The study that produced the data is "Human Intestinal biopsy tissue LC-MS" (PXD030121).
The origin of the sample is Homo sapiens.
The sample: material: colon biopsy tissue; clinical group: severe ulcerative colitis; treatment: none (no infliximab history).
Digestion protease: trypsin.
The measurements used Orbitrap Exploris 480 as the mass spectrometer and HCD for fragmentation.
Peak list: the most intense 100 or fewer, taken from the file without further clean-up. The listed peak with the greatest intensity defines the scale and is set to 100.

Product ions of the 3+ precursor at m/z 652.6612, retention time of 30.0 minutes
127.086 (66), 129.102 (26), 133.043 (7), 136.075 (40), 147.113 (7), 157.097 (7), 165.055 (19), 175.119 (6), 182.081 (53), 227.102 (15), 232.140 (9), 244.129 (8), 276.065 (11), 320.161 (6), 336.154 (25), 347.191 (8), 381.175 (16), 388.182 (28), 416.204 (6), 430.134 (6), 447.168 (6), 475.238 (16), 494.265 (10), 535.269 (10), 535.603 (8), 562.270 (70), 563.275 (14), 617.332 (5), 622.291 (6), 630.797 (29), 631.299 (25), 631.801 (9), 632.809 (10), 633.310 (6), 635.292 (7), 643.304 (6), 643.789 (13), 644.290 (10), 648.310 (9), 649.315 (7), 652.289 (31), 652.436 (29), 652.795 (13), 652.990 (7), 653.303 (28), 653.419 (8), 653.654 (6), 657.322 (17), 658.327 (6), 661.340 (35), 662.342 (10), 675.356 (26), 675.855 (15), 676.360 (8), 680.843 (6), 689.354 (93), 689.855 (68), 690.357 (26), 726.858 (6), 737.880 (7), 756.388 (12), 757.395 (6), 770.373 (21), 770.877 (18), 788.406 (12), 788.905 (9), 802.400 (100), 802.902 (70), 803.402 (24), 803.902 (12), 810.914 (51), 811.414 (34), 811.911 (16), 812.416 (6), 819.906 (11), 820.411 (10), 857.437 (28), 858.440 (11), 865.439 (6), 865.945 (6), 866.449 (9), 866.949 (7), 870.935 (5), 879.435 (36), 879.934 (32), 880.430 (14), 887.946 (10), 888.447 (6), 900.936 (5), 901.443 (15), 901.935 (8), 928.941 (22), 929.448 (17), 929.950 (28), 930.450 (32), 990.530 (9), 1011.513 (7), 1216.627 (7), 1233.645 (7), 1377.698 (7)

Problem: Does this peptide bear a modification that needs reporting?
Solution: Yes, the peptide carries carbamylation on K16.

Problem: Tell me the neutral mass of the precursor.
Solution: First m/z − 1.00728, then × 3: 1954.962 Da.

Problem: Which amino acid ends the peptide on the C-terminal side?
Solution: Tyrosine, symbol Y.

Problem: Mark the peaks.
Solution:
802.400  b15++
689.354  b13++
802.902  b15++ isotope
689.855  b13++ isotope
182.081  y1
136.075  Imm-Y
879.435  b16-NH3++
879.934  b16-NH3++ isotope
388.182  b4
690.357  b13++ 2nd isotope
336.154  y2-NH3
803.402  b15++ 2nd isotope
880.430  b16-NH3++ 2nd isotope
803.902  b15++ 3rd isotope
632.809  b12++
887.946  b16++
1377.698  b13
737.880  b14++
888.447  b16++ isotope
633.310  b12++ isotope
680.843  b13-NH3++

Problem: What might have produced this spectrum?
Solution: SGKDPNHFRPAGLPEK[Carbamyl]Y
Estimated confidence: good

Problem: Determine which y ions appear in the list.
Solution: y1.

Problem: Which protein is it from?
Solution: Serum amyloid A-1 protein (SAA1, P0DJI8), residues 106 to 122.